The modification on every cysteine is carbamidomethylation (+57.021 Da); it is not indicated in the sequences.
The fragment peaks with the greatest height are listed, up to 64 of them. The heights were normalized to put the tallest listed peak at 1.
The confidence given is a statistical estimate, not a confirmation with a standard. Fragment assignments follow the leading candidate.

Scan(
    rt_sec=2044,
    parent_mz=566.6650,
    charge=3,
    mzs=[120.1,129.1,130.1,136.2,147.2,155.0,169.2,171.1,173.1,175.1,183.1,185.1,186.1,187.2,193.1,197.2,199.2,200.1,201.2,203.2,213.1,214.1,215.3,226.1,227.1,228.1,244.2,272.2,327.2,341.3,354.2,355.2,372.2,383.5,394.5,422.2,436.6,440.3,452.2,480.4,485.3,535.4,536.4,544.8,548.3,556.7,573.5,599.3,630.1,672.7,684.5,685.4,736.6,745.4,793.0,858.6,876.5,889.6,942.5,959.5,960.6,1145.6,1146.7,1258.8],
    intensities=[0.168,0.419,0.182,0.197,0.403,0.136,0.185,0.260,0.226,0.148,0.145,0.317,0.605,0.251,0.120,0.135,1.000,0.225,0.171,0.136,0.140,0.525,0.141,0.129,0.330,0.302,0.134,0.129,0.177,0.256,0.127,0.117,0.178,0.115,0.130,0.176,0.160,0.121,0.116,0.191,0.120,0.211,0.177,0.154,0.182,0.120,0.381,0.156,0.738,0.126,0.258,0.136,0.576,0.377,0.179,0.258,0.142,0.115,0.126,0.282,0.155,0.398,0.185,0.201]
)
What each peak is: 147.2: y1 +K, 745.4: y7, 858.6: y8 +I, 959.5: y9 +T, 480.4: y9^2+, 544.8: y10^2+ +E, 1145.6: y11 +G, 573.5: y11^2+, 1258.8: y12 +L, 630.1: y12^2+, 736.6: y14^2+ +NV, 793.0: y15^2+ +I, 227.1: b2 +II, 341.3: b3 +N, 440.3: b4 +V, 684.5: b13^2+, 129.1: y1-18, 942.5: y9-17, 422.2: b4-18, 199.2: a2, 960.6: y9 iso1, 1146.7: y11 iso1
Match: IINVLGETIDNKGALK
Confidence: near certain
Competing matches: none
Monoisotopic mass: 1696.9723 Da
Bond coverage: 11 of 15
Order not shown by the fragments: D10-G13, A14-L15

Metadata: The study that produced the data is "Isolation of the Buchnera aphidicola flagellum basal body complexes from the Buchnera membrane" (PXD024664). Taxonomy: Buchnera aphidicola str. APS (Acyrthosiphon pisum). Conditions of this sample: strain: APS (symbiont of Acyrthosiphon pisum); material: Buchnera cells isolated from pea aphids; host: Acyrthosiphon pisum line LSR1, 4th instar. Digestion: trypsin. MS instrument: Orbitrap Fusion. Fragment m/z values are accurate only to about 0.5.